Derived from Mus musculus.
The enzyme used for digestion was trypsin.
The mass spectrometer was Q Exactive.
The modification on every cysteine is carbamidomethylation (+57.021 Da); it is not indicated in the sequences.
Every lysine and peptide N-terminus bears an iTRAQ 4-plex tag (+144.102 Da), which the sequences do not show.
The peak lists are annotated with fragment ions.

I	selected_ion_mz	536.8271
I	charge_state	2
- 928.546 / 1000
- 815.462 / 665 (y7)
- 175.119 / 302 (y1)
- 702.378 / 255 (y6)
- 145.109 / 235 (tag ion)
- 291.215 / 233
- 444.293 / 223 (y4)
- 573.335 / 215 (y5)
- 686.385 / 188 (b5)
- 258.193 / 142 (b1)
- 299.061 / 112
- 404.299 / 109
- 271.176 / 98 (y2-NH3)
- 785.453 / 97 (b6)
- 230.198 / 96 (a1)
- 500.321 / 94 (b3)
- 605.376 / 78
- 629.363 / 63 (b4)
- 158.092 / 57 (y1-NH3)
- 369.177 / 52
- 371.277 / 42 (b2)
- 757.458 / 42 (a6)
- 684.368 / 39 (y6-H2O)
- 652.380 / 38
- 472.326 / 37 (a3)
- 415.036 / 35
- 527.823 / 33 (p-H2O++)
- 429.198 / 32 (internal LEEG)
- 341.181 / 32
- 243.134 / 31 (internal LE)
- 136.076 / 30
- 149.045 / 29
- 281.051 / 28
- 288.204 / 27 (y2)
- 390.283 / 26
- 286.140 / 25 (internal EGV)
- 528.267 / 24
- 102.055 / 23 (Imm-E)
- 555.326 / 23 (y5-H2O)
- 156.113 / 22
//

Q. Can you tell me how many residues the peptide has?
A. The peptide is 8 residues long.

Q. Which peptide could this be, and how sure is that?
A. LLEEGVLR - secure